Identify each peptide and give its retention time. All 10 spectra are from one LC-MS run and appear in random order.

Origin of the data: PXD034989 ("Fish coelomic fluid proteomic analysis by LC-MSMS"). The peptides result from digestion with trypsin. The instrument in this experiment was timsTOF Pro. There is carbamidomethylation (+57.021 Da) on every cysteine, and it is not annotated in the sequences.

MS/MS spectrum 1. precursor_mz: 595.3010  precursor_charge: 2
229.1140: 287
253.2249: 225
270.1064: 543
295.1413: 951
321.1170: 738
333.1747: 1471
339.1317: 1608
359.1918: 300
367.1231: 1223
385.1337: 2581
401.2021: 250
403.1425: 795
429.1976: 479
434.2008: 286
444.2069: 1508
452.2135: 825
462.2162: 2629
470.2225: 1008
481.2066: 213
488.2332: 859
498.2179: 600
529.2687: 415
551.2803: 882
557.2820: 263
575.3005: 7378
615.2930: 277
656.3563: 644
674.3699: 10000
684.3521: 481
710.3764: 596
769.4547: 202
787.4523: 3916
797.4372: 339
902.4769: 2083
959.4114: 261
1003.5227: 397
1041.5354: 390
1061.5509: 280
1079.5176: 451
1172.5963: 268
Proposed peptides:
1. EGTDIVLEGEK	0.99
Fragment annotation:
y3: 333.1747
y4: 462.2162
y5: 575.3005
y6: 674.3699
y7: 787.4523
y8: 902.4769
y9: 1003.5227
b4: 403.1425
b6: 615.2930
y4-H2O: 444.2069
y6-H2O: 656.3563
b3-H2O: 270.1064
b4-H2O: 385.1337
b5-H2O: 498.2179
int(LEGE): 429.1976
RT: 34.2 min

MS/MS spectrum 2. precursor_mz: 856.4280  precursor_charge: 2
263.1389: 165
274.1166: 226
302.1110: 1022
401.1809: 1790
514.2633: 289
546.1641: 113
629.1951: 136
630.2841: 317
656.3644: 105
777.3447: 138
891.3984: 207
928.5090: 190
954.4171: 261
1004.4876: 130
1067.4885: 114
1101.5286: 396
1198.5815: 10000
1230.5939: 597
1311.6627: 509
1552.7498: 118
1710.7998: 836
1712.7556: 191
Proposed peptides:
1. DWVIPPINFPENDR	0.99
Fragment annotation:
y5: 630.2841
y6: 777.3447
y7: 891.3984
y8: 1004.4876
y9: 1101.5286
y10: 1198.5815
y11: 1311.6627
b2: 302.1110
b3: 401.1809
b4: 514.2633
a2: 274.1166
RT: 86.1 min

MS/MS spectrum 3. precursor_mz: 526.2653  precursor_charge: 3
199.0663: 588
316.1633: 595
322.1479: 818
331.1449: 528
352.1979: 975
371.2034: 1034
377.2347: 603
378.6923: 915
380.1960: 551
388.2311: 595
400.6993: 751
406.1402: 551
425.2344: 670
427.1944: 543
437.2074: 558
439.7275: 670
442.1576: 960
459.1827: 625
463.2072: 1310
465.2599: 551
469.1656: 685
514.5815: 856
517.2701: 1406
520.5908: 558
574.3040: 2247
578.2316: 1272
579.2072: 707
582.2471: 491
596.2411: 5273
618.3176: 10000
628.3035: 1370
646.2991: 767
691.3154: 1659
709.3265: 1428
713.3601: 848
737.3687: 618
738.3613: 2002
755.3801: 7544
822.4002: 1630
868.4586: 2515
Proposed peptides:
1. HTQNDLLHTENVR	0.99
Fragment annotation:
y3: 388.2311
y4: 517.2701
y5: 618.3176
y6: 755.3801
y7: 868.4586
b5: 596.2411
b6: 709.3265
b7: 822.4002
y3-NH3: 371.2034
y6-H2O: 737.3687
y6-NH3: 738.3613
b4-H2O: 463.2072
b5-H2O: 578.2316
b5-NH3: 579.2072
b6-H2O: 691.3154
precursor-NH3³⁺: 520.5908
int(LHT): 352.1979
int(TQND): 459.1827
RT: 17.9 min

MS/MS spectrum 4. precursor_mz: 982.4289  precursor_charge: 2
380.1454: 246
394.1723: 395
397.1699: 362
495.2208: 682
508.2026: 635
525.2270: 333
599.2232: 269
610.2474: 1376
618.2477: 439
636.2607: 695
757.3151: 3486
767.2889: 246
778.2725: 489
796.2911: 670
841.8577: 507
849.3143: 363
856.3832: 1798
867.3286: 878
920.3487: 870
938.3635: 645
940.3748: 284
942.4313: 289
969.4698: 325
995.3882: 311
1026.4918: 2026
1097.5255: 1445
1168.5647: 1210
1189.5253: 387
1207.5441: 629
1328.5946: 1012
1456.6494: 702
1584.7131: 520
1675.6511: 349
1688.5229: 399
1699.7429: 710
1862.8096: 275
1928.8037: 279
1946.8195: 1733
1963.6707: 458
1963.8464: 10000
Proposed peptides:
1. TYDQQCAAGLVFDTSCK	0.99
Fragment annotation:
y3: 394.1723
y4: 495.2208
y5: 610.2474
y6: 757.3151
y7: 856.3832
y8: 969.4698
y9: 1026.4918
y10: 1097.5255
y11: 1168.5647
y12: 1328.5946
y13: 1456.6494
y14: 1584.7131
y15: 1699.7429
y16: 1862.8096
b3: 380.1454
b4: 508.2026
b5: 636.2607
b6: 796.2911
b7: 867.3286
b8: 938.3635
b9: 995.3882
b11: 1207.5441
y15-NH3²⁺: 841.8577
b5-H2O: 618.2477
b6-H2O: 778.2725
b7-H2O: 849.3143
b8-H2O: 920.3487
b11-H2O: 1189.5253
precursor: 1963.8464
RT: 55.7 min

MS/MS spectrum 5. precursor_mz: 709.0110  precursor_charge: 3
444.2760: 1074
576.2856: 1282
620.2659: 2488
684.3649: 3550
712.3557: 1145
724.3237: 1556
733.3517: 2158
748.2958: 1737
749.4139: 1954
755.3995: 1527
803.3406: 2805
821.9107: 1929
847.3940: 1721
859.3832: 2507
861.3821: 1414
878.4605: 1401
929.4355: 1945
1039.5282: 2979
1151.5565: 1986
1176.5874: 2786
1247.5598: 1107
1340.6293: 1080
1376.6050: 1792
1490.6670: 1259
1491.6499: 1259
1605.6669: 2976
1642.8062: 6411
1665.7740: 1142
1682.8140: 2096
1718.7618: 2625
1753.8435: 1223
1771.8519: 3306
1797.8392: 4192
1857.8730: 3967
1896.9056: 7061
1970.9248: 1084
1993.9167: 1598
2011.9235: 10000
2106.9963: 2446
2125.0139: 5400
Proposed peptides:
1. IDVDSHGHIGTDELNDLFK	0.99
Fragment annotation:
y6: 749.4139
y7: 878.4605
y10: 1151.5565
y10²⁺: 576.2856
y15: 1682.8140
y16: 1797.8392
y17: 1896.9056
y18: 2011.9235
b7: 724.3237
b8: 861.3821
b12: 1247.5598
b13: 1376.6050
b16: 1718.7618
y15-NH3: 1665.7740
y18-H2O: 1993.9167
precursor: 2125.0139
RT: 67.7 min

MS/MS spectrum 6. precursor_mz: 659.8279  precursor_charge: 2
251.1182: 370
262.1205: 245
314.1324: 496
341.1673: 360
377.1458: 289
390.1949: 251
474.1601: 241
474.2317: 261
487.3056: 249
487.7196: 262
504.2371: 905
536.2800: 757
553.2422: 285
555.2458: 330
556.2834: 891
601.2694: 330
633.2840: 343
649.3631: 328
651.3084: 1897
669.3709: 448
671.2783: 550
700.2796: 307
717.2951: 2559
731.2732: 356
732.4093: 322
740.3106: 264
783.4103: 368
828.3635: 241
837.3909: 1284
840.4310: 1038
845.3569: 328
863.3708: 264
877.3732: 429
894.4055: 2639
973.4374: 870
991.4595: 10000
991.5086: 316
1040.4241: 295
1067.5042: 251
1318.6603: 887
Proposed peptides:
1. VDIPGWFNDQK	0.99
Fragment annotation:
y3: 390.1949
y4: 504.2371
y5: 651.3084
y6: 837.3909
y7: 894.4055
y8: 991.4595
y7-NH3: 877.3732
y8-H2O: 973.4374
y8-NH3²⁺: 487.7196
int(FND): 377.1458
int(PGWFND): 717.2951
Probable co-eluting peptide: VHLDAITSDDAGNIYAFR (3+), giving b5 536.2800, y4 556.2834, b6 649.3631, y5 669.3709, y6 783.4103, y7 840.4310
RT: 67.9 min

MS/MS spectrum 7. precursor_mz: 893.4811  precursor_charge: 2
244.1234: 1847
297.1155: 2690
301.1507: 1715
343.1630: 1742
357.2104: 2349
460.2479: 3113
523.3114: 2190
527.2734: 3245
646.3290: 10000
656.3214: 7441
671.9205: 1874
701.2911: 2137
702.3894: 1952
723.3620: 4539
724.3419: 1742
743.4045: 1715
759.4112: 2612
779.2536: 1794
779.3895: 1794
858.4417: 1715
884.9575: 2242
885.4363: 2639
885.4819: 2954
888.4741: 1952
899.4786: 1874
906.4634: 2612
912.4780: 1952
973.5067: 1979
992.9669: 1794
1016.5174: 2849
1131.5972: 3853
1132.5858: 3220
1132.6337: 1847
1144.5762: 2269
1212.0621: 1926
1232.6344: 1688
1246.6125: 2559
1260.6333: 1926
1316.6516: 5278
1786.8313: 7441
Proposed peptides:
1. AATIIATQEGALWGLDR	0.99
Fragment annotation:
y4: 460.2479
y5: 646.3290
y6: 759.4112
y9: 1016.5174
y10: 1144.5762
y12: 1316.6516
b4: 357.2104
b9: 899.4786
precursor-NH3²⁺: 884.9575
int(ATQ): 301.1507
RT: 76.7 min

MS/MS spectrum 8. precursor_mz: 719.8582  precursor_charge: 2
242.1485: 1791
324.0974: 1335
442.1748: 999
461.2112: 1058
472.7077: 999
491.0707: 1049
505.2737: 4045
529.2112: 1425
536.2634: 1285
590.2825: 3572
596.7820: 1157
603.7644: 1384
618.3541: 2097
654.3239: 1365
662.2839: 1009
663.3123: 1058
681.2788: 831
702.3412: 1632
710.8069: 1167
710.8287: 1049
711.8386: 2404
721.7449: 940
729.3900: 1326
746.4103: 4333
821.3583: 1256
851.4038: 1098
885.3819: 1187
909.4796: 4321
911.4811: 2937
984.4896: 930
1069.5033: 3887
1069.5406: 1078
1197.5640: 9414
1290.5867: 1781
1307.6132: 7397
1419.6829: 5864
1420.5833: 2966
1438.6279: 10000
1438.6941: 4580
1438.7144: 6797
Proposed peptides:
1. LQQCYQLTTAGR	0.99
Fragment annotation:
y5: 505.2737
y6: 618.3541
y7: 746.4103
y8: 909.4796
y9: 1069.5033
y10: 1197.5640
y11²⁺: 663.3123
b2: 242.1485
b6: 821.3583
y7-NH3: 729.3900
y10-H2O²⁺: 590.2825
y11-H2O: 1307.6132
int(CY): 324.0974
RT: 31.0 min

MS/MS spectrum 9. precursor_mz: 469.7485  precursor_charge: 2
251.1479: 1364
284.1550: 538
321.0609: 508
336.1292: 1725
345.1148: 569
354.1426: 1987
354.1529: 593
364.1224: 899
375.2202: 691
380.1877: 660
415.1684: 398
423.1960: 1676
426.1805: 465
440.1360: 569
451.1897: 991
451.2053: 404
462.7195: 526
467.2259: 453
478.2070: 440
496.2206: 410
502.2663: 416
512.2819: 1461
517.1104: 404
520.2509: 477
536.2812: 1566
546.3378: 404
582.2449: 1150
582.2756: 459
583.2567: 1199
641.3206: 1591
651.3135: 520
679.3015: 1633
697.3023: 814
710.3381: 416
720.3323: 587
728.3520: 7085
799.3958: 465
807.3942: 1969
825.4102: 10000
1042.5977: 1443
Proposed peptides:
1. LPSEHLDK	0.99
Fragment annotation:
y3: 375.2202
y4: 512.2819
y5: 641.3206
y6: 728.3520
y7: 825.4102
y6-H2O: 710.3381
y7-H2O: 807.3942
int(HL): 251.1479
int(EHL): 380.1877
int(PSEH): 451.1897
int(PSEHLD): 679.3015
RT: 9.2 min

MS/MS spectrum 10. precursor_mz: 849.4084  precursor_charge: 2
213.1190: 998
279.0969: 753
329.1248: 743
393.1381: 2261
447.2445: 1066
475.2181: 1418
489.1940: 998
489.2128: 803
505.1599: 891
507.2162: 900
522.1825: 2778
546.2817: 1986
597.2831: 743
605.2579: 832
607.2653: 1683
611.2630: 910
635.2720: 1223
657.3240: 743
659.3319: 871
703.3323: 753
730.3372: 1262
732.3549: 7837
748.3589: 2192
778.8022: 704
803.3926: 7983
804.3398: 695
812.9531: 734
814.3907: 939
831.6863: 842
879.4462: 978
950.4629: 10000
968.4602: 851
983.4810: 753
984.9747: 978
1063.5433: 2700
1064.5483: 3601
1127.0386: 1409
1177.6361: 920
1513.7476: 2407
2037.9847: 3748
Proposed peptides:
1. DYNELLFAWQGWR	0.99
Fragment annotation:
y4: 546.2817
y5: 732.3549
y6: 803.3926
y7: 950.4629
y8: 1063.5433
b2: 279.0969
b3: 393.1381
b4: 522.1825
b5: 635.2720
b6: 748.3589
b4-NH3: 505.1599
b6-H2O: 730.3372
RT: 94.6 min